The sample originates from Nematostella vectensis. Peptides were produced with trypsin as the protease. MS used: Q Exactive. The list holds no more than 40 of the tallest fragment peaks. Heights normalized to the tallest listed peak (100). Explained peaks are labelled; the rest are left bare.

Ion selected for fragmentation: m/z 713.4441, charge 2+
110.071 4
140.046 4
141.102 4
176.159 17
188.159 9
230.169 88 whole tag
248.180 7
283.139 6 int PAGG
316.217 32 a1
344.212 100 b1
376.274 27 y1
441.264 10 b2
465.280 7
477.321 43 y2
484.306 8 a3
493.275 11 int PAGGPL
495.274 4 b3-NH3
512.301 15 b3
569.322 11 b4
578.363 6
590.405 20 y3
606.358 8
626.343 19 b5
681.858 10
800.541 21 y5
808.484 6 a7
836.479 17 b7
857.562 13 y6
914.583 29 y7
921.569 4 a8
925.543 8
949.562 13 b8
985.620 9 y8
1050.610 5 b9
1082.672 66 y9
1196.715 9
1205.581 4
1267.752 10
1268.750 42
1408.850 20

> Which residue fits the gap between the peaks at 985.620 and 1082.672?
Subtraction gives 97.052, which matches the residue mass of proline (P) (97.053).

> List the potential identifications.
(tmt)-NPAGGPLITK(tmt), 99%

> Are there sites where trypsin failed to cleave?
No missed sites.

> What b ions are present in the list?
b1, b2, b3, b4, b5, b7, b8 and b9.

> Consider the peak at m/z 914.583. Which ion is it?
The identity of the m/z 914.583 peak is y7: the last 7 residues (GGPLITK), charge 1+.